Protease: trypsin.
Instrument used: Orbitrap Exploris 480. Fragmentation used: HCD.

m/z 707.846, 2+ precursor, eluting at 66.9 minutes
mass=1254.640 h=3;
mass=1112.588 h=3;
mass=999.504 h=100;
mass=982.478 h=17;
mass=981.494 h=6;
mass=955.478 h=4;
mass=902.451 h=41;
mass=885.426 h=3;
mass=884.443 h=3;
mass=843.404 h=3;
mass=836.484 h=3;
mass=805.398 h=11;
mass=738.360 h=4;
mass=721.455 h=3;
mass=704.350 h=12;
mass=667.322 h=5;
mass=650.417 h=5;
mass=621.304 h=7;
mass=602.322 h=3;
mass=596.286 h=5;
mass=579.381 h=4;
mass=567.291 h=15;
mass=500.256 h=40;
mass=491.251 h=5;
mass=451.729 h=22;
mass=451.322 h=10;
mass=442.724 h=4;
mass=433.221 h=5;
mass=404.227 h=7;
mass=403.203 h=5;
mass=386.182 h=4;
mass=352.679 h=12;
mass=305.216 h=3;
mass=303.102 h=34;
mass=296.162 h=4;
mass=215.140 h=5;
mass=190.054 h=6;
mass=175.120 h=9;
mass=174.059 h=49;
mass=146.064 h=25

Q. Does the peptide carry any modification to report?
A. Yes, the peptide is modified: acetylation on the N-terminus.

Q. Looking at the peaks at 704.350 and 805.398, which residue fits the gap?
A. Gap of 101.048 observed, consistent with residue mass 101.048 for threonine (T).

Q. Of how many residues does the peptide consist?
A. The peptide has 12 residues.

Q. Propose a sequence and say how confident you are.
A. (+42.01)-MEIPPTHYAASR
Conf.: 0.99

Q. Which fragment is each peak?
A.
  146.064 a1
  174.059 b1
  175.120 y1
  296.162 int PPT
  303.102 b2
  352.679 y6++
  403.203 y7++
  404.227 y4
  433.221 int PPTH
  442.724 y8-H2O++
  451.729 y8++
  491.251 y9-H2O++
  500.256 y9++
  567.291 y5
  596.286 int PPTHY
  667.322 int PPTHYA
  704.350 y6
  805.398 y7
  884.443 y8-H2O
  885.426 y8-NH3
  902.451 y8
  981.494 y9-H2O
  982.478 y9-NH3
  999.504 y9
  1112.588 y10

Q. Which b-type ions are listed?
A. b1 and b2.